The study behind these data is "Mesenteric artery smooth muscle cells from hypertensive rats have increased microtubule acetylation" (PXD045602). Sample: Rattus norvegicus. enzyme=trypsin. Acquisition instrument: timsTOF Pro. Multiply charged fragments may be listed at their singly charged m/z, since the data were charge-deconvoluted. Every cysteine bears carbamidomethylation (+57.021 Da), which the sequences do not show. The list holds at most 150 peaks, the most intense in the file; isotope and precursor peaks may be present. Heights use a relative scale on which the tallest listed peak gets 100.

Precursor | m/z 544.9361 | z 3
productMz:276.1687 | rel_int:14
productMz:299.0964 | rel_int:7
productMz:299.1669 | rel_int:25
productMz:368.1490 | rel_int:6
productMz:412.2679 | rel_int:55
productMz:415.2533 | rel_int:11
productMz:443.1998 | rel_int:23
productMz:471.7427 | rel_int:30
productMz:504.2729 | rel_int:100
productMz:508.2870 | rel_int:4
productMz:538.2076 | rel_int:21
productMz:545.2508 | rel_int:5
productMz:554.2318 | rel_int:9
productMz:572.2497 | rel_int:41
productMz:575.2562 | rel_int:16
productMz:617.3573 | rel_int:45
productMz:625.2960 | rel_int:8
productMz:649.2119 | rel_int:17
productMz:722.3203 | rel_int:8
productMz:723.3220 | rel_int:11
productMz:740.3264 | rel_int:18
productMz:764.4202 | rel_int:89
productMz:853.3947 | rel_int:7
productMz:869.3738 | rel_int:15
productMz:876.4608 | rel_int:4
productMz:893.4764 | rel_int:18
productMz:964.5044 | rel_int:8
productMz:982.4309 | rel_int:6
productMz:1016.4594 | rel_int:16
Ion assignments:
y2 +TR: 276.1687
y4 +ID: 504.2729
y5 +I: 617.3573
y6 +F: 764.4202
y7 +E: 893.4764
y8 +A: 964.5044
b4: 443.1998
b5 +E: 572.2497
b7 +PA: 740.3264
b8 +E: 869.3738
b9 +F: 1016.4594
y7-17: 876.4608
b5-18: 554.2318
b7-18: 722.3203
Candidate: GHTFEPAEFIIDTR
P(correct): 99%
Precursor mass error: -4.8 ppm | Share of listed intensity explained: 64% | Cleavages seen: 8 of 13 | Protein: Filamin A (Flna, A0A8I5ZV49) | Cleavage: one end was not made by the enzyme | Residues the ladder does not order: G1-F4, I11-D12, T13-R14